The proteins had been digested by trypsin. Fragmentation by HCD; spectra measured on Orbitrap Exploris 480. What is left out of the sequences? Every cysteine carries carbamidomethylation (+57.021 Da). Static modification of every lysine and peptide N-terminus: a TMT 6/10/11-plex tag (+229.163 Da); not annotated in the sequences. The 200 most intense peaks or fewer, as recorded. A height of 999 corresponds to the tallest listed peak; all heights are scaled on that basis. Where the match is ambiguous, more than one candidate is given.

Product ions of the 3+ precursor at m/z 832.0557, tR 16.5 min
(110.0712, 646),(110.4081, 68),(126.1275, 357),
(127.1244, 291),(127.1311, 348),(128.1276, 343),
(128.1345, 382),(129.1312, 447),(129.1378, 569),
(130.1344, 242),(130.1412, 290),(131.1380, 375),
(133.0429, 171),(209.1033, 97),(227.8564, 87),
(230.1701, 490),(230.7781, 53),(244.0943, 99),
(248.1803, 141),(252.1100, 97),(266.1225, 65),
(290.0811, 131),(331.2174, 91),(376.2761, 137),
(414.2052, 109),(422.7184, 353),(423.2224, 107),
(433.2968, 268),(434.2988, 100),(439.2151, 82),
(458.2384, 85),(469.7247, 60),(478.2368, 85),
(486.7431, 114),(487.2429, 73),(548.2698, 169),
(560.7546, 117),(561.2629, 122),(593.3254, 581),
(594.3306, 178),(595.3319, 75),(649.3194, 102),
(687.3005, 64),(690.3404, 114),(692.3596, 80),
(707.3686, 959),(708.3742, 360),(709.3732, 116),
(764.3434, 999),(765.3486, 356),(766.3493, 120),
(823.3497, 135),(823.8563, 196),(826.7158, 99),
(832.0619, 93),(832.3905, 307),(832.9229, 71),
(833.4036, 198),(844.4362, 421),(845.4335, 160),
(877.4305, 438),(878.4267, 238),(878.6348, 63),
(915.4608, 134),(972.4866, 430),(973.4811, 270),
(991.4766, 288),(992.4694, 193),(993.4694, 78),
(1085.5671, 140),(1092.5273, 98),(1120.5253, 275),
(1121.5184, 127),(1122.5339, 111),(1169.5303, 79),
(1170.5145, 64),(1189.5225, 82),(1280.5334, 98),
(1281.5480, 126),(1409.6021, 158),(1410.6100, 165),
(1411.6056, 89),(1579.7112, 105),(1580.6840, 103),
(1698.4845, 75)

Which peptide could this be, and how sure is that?
TGCTDINECEIGAHNCGK (prob. 0.99)

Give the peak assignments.
110.07 H immonium, 126.13 tag reporter, 127.12 tag reporter, 127.13 tag reporter, 128.13 tag reporter, 128.13 tag reporter, 129.13 tag reporter, 129.14 tag reporter, 130.13 tag reporter, 130.14 tag reporter, 131.14 tag reporter, 133.04 C(cam) immonium, 209.10 internal AH, 230.17 intact tag, 244.09 internal NE, 252.11 internal HN, 266.12 internal GAH, 290.08 internal EC, 331.22 b1, 376.28 y1, 414.21 y5-NH3(2+), 422.72 y5(2+), 423.22 y5(2+)+i, 433.30 y2, 434.30 y2+i, 458.24 y6(2+), 478.24 y7-NH3(2+), 486.74 y7(2+), 487.24 y7(2+)+i, 548.27 b3, 593.33 y3, 594.33 y3+i, 595.33 y3+2i, 649.32 b4, 690.34 y4-NH3, 707.37 y4, 708.37 y4+i, 709.37 y4+2i, 764.34 b5, 765.35 b5+i, 766.35 b5+2i, 844.44 y5, 845.43 y5+i, 877.43 b6, 878.43 b6+i, 915.46 y6, 972.49 y7, 991.48 b7, 1085.57 y8, 1120.53 b8, 1280.53 b9, 1281.55 b9+i, 1409.60 b10, 1410.61 b10+i, 1411.61 b10+2i, 1579.71 b12

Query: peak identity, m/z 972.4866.
The peak at m/z 972.4866 is the ion y7, which here means the last 7 residues (GAHNCGK), charge 1+.

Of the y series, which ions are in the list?
y1, y2, y3, y4, y5, y6, y7 and y8.